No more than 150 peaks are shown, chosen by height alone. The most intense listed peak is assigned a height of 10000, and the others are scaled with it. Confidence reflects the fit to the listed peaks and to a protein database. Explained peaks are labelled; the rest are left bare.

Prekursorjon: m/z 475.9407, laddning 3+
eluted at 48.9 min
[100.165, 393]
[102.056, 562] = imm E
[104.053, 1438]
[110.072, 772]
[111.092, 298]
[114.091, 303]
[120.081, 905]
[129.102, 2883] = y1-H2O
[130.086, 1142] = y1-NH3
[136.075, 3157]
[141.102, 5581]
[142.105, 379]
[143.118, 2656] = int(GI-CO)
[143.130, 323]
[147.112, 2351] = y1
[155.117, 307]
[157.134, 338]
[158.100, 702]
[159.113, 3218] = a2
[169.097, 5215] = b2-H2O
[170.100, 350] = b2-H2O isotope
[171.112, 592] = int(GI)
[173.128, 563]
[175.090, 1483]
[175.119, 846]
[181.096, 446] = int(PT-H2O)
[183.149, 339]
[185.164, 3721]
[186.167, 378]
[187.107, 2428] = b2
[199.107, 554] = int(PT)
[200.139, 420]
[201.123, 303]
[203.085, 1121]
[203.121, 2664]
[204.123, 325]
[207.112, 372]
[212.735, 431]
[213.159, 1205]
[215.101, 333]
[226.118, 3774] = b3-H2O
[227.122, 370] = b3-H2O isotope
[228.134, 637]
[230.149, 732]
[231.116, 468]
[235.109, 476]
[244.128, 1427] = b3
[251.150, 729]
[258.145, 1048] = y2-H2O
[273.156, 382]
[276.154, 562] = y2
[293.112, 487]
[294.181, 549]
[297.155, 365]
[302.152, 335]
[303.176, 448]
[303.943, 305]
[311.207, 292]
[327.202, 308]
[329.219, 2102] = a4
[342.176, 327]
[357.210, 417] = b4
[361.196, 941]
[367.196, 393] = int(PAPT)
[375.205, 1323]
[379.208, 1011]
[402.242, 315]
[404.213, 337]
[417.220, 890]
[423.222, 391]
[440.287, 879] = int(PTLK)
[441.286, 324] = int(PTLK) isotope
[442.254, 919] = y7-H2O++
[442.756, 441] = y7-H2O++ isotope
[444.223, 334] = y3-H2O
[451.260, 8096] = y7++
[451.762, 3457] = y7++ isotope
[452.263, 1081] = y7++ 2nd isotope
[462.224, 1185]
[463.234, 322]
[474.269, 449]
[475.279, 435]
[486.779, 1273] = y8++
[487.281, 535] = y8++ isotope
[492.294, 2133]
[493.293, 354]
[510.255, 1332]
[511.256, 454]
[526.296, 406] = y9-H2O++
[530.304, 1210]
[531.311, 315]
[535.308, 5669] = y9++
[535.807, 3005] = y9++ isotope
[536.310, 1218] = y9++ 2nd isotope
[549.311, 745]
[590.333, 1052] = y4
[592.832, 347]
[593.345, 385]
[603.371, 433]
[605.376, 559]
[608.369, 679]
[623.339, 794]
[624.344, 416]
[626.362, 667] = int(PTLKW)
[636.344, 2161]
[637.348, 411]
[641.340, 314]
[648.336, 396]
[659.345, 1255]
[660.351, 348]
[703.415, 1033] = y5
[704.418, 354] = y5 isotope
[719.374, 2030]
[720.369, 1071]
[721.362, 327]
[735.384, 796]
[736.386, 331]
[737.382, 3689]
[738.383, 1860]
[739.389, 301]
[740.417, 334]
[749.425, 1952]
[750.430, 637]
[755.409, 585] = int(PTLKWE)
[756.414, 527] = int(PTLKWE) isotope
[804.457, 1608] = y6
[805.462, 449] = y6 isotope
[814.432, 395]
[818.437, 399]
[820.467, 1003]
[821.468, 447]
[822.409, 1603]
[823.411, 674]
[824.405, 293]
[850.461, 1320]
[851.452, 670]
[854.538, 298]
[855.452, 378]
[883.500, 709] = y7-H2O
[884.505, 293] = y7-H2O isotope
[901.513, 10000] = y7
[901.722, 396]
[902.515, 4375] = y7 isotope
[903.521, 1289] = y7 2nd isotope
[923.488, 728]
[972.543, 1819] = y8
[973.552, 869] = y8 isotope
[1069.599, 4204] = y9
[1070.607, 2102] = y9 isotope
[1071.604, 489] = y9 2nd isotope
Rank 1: VSGIPAPTLKWEK
ID confidence: confident
Other contenders: none
Molecular formula: C67H108N16O18
Calculated mass: 1424.8028 Da
Cleavages seen: 10 of 12
Source protein: Titin (Ttn, A2ASS6)
Residues: 33606-33618
Protein's organism: Mus musculus
Observed mass: 1424.800 Da

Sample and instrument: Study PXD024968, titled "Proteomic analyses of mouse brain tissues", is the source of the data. The biological material was derived from Mus musculus. The study examines brain proteome changes in a creatine transporter (Slc6a8) knockout mouse model of creatine transporter deficiency and the effect of intranasal dodecyl creatine ester treatment. Label-free proteomics was done on cortex, hippocampus, cerebellum, brain stem and muscle from wild-type, vehicle-treated knockout and treated knockout mice (8 per group). This run set holds vehicle-treated knockout and wild-type mice. The digestion used trypsin. Run on Q Exactive HF, fragmented with HCD.